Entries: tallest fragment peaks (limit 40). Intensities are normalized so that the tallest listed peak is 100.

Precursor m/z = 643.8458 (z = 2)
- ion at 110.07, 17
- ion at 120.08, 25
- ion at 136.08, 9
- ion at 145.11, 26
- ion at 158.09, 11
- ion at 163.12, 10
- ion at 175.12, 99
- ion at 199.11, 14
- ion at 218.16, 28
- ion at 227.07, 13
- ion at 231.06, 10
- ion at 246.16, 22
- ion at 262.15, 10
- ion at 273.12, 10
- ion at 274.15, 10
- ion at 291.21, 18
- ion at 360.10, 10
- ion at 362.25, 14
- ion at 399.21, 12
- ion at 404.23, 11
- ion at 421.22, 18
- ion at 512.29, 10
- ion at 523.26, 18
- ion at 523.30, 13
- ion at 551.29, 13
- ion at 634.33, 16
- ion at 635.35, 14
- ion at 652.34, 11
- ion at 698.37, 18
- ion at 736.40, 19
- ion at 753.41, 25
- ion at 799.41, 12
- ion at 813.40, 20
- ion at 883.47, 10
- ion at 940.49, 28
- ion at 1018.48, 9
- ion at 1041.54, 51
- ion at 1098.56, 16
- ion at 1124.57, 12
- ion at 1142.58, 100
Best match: (+144.10)-TTGFTFVVDR
Posterior probability: 99%
PTMs: an iTRAQ 4-plex tag on the N-terminus | Monoisotopic mass: 1285.6788 Da | Matched intensity: 52% | Cleavages seen: 7 of 9 | Residues the ladder does not order: V7-D9
Explained peaks: 120.08 (immonium F), 145.11 (intact tag), 158.09 (y1-NH3), 175.12 (y1), 218.16 (a1), 246.16 (b1), 273.12 (y2-NH3), 404.23 (b3), 523.30 (a4), 551.29 (b4), 634.33 (b5-H2O), 635.35 (y5), 652.34 (b5), 736.40 (y6), 799.41 (b6), 883.47 (y7), 940.49 (y8), 1041.54 (y9)

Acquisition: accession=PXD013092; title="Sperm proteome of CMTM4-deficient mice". organism=Mus musculus. The sample: material: sperm; itraq mix: Cmtm4 knockout and wild type. Enzyme: trypsin. Acquisition instrument: Q Exactive.